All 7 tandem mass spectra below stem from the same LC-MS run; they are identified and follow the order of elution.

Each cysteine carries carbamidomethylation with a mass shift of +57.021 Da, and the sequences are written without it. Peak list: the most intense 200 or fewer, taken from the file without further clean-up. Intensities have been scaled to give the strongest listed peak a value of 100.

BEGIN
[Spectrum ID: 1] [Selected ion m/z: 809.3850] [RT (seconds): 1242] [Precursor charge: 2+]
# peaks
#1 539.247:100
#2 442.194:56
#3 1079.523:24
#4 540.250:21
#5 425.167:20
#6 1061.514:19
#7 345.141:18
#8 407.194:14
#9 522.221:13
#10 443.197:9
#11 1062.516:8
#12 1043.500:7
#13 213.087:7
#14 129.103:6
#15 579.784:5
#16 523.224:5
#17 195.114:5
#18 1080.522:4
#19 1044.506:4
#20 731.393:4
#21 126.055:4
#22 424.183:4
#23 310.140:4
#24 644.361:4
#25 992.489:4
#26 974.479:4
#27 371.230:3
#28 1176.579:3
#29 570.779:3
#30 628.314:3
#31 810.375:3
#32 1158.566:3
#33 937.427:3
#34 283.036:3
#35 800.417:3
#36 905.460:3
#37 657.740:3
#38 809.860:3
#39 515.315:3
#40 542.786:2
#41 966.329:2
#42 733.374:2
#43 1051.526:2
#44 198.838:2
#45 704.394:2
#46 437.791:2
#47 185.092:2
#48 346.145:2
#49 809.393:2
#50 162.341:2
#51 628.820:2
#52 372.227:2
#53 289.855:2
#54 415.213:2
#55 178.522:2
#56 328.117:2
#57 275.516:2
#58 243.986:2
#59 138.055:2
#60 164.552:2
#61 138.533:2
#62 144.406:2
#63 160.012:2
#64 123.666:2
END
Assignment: KLETATSSSSSPPPDN
Confidence: confident
Error: +1.5 ppm; Share of listed intensity explained: 82%; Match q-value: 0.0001; Taxon: Sparus aurata
Fragment annotation: 185.092 (int(SP)) | 195.114 (int(PP)) | 213.087 (int(PD)) | 310.140 (int(PPD)) | 328.117 (y3-NH3) | 345.141 (y3) | 346.145 (y3+i) | 371.230 (b3) | 407.194 (int(PPPD)) | 424.183 (y4-H2O) | 425.167 (y4-NH3) | 442.194 (y4) | 443.197 (y4+i) | 522.221 (y5-NH3) | 523.224 (y5-NH3+i) | 539.247 (y5) | 540.250 (y5+i) | 579.784 (b12-H2O^2) | 628.314 (b13-H2O^2) | 628.820 (b13-H2O^2+i) | 644.361 (b6) | 731.393 (b7) | 800.417 (b8-H2O) | 905.460 (b9) | 974.479 (b10-H2O) | 992.489 (b10) | 1051.526 (a11) | 1061.514 (b11-H2O) | 1062.516 (b11-H2O+i) | 1079.523 (b11) | 1080.522 (b11+i) | 1158.566 (b12-H2O) | 1176.579 (b12)

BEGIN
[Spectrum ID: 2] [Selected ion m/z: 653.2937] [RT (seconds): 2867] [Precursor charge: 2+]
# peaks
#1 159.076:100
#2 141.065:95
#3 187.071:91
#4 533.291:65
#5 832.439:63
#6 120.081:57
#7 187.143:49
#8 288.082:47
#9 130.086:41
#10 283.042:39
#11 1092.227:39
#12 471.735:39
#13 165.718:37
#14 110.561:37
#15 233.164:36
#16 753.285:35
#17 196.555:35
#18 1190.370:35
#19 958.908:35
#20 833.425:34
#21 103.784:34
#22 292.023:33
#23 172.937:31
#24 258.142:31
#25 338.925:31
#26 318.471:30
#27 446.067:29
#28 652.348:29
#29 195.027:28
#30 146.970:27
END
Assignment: GEDGDADLGSLEK
Confidence: probable
Error: -0.3 ppm; Share of listed intensity explained: 33%; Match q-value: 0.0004; Taxon: Sparus aurata
Fragment annotation: 130.086 (y1-NH3) | 159.076 (a2) | 187.071 (b2) | 258.142 (y2-H2O) | 288.082 (int(DGD)) | 533.291 (y5) | 832.439 (y8)

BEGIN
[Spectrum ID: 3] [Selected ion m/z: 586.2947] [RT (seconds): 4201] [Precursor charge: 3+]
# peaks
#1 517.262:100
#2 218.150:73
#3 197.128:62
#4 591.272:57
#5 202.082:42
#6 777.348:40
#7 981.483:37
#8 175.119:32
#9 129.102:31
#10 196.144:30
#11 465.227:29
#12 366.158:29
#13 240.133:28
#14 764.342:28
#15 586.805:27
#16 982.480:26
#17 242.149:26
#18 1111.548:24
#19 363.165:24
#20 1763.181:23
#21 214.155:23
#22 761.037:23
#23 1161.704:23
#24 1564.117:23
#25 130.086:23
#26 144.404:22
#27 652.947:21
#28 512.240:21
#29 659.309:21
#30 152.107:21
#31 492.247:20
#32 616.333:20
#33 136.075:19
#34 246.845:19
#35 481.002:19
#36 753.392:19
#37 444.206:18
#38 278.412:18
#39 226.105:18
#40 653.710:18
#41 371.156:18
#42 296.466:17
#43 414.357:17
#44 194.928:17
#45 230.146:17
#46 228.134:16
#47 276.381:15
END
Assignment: QLSNSFVPMHVPSDAK
Confidence: probable
Error: +0.5 ppm; Share of listed intensity explained: 38%; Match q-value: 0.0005; Taxon: Sparus aurata
Fragment annotation: 129.102 (y1-H2O) | 130.086 (y1-NH3) | 214.155 (a2) | 218.150 (y2) | 242.149 (b2) | 366.158 (int(PMH)) | 371.156 (int(PSDA)) | 465.227 (int(VPMH)) | 512.240 (b5-H2O) | 517.262 (y5) | 616.333 (y6) | 659.309 (b6-H2O) | 753.392 (y7) | 981.483 (y9) | 982.480 (y9+i)

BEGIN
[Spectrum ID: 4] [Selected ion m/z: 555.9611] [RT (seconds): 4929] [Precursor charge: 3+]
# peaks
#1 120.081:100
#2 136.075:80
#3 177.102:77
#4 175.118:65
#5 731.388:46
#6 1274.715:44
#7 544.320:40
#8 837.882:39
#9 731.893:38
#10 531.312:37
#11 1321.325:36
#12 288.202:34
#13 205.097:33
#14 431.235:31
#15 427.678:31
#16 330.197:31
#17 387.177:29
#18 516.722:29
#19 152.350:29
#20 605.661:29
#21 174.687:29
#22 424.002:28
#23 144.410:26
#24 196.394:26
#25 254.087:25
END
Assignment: GFVDADRYVVIGAQR
Confidence: probable
Error: -1.2 ppm; Share of listed intensity explained: 54%; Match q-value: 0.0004; Taxon: Sparus aurata
Fragment annotation: 120.081 (imm. F) | 136.075 (imm. Y) | 175.118 (y1) | 177.102 (a2) | 205.097 (b2) | 431.235 (y4) | 531.312 (y9^2) | 544.320 (y5) | 731.388 (y13^2) | 731.893 (y13^2+i)

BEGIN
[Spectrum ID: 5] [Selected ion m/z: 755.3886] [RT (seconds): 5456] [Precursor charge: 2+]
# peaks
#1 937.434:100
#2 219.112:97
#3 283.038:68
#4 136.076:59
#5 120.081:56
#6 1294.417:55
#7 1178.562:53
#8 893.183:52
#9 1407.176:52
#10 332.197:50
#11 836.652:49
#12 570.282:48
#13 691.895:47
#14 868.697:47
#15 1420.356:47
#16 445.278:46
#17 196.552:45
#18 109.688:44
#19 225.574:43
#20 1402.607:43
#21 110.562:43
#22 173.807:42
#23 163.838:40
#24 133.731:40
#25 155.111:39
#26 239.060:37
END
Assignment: FALLQYGSPTEQR
Confidence: probable
Error: +0.2 ppm; Share of listed intensity explained: 34%; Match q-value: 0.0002; Taxon: Sparus aurata
Fragment annotation: 120.081 (imm. F) | 136.076 (imm. Y) | 219.112 (b2) | 332.197 (b3) | 445.278 (b4) | 937.434 (y8) | 1178.562 (y10)

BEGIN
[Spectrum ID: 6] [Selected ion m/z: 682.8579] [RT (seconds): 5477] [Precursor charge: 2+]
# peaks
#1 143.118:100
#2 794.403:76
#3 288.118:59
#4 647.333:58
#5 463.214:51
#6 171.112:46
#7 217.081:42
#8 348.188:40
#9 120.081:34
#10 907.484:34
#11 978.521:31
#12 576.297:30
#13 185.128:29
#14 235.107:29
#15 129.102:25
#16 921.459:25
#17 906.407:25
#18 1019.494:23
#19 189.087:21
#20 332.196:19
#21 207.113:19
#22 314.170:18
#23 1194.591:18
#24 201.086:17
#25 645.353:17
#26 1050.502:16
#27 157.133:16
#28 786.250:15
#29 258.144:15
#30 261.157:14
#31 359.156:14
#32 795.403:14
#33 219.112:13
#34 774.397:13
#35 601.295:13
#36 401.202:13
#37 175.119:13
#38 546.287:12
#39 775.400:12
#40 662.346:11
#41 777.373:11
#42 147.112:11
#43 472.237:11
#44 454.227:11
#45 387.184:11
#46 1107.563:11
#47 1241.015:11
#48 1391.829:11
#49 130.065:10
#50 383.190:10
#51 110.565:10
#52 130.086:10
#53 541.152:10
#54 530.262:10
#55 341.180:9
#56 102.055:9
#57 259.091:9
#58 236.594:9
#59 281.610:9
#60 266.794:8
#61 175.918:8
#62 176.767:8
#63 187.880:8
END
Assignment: AVSEALFALDSNK
Confidence: confident
Error: +2.1 ppm; Share of listed intensity explained: 68%; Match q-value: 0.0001; Taxon: Sparus aurata
Fragment annotation: 102.055 (imm. E) | 120.081 (imm. F) | 129.102 (y1-H2O) | 130.086 (y1-NH3) | 143.118 (a2) | 147.112 (y1) | 157.133 (int(AL-CO)) | 171.112 (b2) | 185.128 (int(AL)) | 189.087 (int(SE-CO)) | 201.086 (int(EA)) | 217.081 (int(SE)) | 219.112 (int(FA)) | 258.144 (b3) | 261.157 (y2) | 288.118 (int(SEA)) | 314.170 (int(EAL)) | 332.196 (int(ALF)) | 348.188 (y3) | 387.184 (b4) | 401.202 (int(SEAL)) | 463.214 (y4) | 576.297 (y5) | 647.333 (y6) | 777.373 (y7-NH3) | 794.403 (y7) | 795.403 (y7+i) | 907.484 (y8) | 978.521 (y9) | 1107.563 (y10) | 1194.591 (y11)

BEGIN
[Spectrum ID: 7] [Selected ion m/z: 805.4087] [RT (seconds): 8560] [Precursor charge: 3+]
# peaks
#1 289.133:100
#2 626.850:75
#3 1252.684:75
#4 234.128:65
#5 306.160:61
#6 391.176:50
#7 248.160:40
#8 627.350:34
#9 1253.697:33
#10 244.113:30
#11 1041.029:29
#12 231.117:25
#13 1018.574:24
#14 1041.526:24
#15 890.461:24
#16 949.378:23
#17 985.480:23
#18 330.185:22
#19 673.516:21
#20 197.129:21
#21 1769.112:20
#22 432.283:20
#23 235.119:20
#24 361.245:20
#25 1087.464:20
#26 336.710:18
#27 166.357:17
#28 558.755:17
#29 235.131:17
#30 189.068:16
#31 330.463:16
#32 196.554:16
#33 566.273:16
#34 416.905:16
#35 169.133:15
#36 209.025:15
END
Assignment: WFGMLSDEPVPHADSVLTALTK
Confidence: probable
Error: +2.3 ppm; Share of listed intensity explained: 54%; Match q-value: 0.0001; Taxon: Sparus aurata
Fragment annotation: 169.133 (int(PV-CO)) | 189.068 (int(GM)) | 197.129 (int(PV)) | 235.119 (int(PH)) | 248.160 (y2) | 306.160 (a2) | 361.245 (y3) | 391.176 (b3) | 432.283 (y4) | 626.850 (y12^2) | 627.350 (y12^2+i) | 890.461 (y17^2) | 1018.574 (y10) | 1041.029 (y20^2) | 1041.526 (y20^2+i) | 1252.684 (y12) | 1253.697 (y12+i)

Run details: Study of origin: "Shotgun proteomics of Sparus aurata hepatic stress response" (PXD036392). Sample from Sparus aurata. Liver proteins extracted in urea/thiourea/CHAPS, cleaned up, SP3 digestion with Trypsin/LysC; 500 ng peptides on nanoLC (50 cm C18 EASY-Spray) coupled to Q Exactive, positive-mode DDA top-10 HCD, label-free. Sample details: material: liver; trial: overcrowding; time: 54 days. The digestion used trypsin. What were the spectra measured on? Q Exactive.